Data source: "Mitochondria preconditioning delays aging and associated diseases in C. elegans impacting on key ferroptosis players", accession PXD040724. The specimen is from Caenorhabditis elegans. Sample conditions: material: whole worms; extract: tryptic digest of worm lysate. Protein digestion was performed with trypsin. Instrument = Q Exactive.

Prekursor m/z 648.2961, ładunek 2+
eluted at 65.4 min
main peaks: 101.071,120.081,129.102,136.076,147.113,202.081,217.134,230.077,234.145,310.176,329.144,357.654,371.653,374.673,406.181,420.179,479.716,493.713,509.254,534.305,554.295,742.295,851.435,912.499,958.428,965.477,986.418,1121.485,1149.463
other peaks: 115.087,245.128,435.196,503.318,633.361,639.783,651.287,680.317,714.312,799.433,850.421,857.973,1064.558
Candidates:
- YDRFC[Carbamidomethyl]PFYK - near certain, 99%
Mods: carbamidomethylation on C5 | Calculated mass: 1294.5805 Da | Precursor mass error: -2.2 ppm | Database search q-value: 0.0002 | Protein match: V-type proton ATPase catalytic subunit A (vha-13, Q9XW92) | Position in protein: 517-525 | Observed mass: 1294.578 Da
Assigned peaks:
y1 147.113
y2 310.176
y4 554.295
y7++ 509.254
b3 435.196
b5 742.295
b5++ 371.653
b6++ 420.179
b7 986.418
b7++ 493.713
y1-H2O 129.102
a7 958.428
precursor-NH3++ 639.783
internal-PF-CO 217.134
internal-PF 245.128
imm F 120.081
imm Y 136.076